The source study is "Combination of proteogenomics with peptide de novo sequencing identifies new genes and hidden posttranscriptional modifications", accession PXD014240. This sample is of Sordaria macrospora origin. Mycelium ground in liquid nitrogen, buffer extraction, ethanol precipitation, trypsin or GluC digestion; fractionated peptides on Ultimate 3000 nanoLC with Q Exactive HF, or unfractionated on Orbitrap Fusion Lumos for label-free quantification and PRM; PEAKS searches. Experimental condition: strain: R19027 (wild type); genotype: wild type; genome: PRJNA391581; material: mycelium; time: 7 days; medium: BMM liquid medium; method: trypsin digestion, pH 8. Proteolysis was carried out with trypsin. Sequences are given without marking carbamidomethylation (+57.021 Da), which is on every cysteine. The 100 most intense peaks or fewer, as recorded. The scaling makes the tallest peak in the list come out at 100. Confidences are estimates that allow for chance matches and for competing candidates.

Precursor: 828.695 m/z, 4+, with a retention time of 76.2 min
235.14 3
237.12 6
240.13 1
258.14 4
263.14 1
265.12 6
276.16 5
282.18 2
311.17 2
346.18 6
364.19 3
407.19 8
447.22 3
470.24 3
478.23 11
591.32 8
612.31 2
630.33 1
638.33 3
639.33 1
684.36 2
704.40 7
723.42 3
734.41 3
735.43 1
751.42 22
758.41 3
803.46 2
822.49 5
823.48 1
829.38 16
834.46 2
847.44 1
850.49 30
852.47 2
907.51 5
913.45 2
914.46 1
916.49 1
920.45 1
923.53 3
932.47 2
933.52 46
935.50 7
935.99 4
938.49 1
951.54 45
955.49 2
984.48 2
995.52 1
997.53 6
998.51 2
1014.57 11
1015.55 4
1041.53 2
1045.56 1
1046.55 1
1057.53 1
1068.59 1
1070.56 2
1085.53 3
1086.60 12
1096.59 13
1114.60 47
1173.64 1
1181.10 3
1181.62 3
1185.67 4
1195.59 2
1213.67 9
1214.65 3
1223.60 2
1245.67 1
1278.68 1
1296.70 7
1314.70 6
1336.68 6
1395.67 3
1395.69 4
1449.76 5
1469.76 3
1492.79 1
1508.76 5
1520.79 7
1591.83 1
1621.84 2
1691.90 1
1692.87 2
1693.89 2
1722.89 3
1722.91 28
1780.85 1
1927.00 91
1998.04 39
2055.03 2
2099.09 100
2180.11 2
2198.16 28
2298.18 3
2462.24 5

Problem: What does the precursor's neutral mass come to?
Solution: From (m/z − 1.00728) × 4 we get 3310.751 Da.

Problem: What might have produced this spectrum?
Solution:
#1 AQNRPALVTYVTAGFPRPEQTPNVLLAMEK: firm

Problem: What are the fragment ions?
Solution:
2099.09,y19+
1927.00,y17+
1114.60,b10+
933.52,b9-H2O+
951.54,b9+
1998.04,y18+
850.49,b8+
1722.91,y15+
2198.16,y20+
751.42,b7+
1096.59,b10-H2O+
1086.60,a10+
478.23,y4+
1014.57,y9+
1213.67,b11+
591.32,y5+
407.19,y3+
1296.70,b12-H2O+
935.50,y16++
704.40,y6+
265.12,internal TY
1314.70,b12+
237.12,internal TY-CO
346.18,internal VTY-H2O
997.53,y9-NH3+
276.16,y2+
822.49,a8+
2462.24,y22+
1185.67,a11+
258.14,y2-H2O+
364.19,internal VTY
638.33,b6+
2298.18,b21+
235.14,internal YV-CO
470.24,b4+
723.42,a7+
1181.10,y21++
1469.76,y13+
2180.11,b20-NH3+
311.17,internal PNV
955.49,y17-NH3++
803.46,y7+
1041.53,y19-NH3++
282.18,internal PAL
263.14,internal YV